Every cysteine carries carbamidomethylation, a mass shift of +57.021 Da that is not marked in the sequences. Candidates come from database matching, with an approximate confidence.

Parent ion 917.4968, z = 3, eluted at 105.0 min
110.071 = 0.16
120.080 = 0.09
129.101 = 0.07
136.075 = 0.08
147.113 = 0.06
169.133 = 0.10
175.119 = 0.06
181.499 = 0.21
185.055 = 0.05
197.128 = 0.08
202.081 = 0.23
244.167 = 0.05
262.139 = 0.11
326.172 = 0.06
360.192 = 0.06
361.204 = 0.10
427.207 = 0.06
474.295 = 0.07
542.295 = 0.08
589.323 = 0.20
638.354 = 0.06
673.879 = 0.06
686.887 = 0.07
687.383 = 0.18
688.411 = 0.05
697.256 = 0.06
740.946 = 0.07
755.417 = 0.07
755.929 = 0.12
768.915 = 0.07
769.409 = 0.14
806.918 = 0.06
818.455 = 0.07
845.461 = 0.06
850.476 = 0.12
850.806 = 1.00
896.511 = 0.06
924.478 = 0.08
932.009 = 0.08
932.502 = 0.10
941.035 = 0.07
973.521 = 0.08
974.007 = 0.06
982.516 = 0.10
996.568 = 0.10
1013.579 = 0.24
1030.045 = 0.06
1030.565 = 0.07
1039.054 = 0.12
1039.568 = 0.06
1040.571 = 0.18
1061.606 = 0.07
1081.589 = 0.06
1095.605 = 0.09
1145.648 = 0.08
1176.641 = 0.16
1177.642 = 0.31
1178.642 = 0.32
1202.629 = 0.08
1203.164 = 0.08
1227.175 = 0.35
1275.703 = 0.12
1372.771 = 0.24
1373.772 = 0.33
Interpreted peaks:
y1 147.113
y2 262.139
y3 361.204
y4 474.295
y6 688.411
y9 1013.579
y10 1176.641
y11 1275.703
y11^2+ 638.354
y12 1372.771
y12^2+ 686.887
y13^2+ 755.417
b2 202.081
y1-H2O 129.101
y9-NH3 996.568
y17-NH3^2+ 932.009
b2-NH3 185.055
int(PVE) 326.172
int(PVY) 360.192
int(PPSFI) 542.295
imm. H 110.071
imm. F 120.080
imm. Y 136.075
y12 isotope 1373.772
Candidate: SNPPSFIQGLTVHPVYPVETLIVDK (prob. 0.90)
PTMs: none
Precursor error: -0.2 ppm
From protein: WD domain, G-beta repeat-containing protein (TGME49_228400, S8EVA1)
Location: 321-345
Species: Toxoplasma gondii
Measured neutral mass: 2749.469 Da
Order not fixed by the main ion series: S1-N2, P3-V12, P17-E19, T20-L21

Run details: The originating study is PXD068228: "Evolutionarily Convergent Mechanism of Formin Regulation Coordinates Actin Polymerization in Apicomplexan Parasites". Sample from Toxoplasma gondii ME49. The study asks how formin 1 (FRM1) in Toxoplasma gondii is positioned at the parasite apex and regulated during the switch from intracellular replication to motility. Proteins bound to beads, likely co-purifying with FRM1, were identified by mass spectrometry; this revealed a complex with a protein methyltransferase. Sample details: strain: ME49; extract: in-gel tryptic digest. Protease: trypsin. The spectra were recorded on Orbitrap Eclipse.